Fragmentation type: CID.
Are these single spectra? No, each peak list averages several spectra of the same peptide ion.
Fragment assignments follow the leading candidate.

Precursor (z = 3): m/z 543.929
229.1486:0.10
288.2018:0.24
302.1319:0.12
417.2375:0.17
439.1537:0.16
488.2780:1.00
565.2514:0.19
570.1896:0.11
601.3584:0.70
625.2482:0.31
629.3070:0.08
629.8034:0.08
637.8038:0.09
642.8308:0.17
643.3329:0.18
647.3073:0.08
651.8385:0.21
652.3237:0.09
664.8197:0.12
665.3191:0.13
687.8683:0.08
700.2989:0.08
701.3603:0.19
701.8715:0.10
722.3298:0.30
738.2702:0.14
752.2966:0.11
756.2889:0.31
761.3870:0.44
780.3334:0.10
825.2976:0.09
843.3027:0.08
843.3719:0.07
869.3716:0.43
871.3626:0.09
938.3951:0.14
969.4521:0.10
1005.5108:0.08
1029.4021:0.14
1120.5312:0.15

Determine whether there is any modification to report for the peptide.
Yes - carbamidomethylation on C9.

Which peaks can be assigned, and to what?
288.20	y2+ +LR
417.24	y3+ +E
488.28	y4+ +A
601.36	y5+ +I
761.39	y6+ +C(+57.02)
1005.51	y8+ +ML
1120.53	y9+ +D
629.31	y10++ +H
664.82	y11++ +A
722.33	y12++ +D
302.13	b3+ +SVD
625.25	b6+ +AHD
756.29	b7+ +M
869.37	b8+ +L
1029.40	b9+ +C(+57.02)
738.27	b7-H2O+
439.15	DAHD internal
629.80	y10++ M+1
665.32	y11++ M+1

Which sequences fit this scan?
SVDAHDMLC(+57.02)IAELR - confident

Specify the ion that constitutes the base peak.
m/z 488.2780: y4+, the last 4 residues (AELR), charge 1+.

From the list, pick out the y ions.
y2, y3, y4, y5, y6, y8, y9, y10, y11 and y12.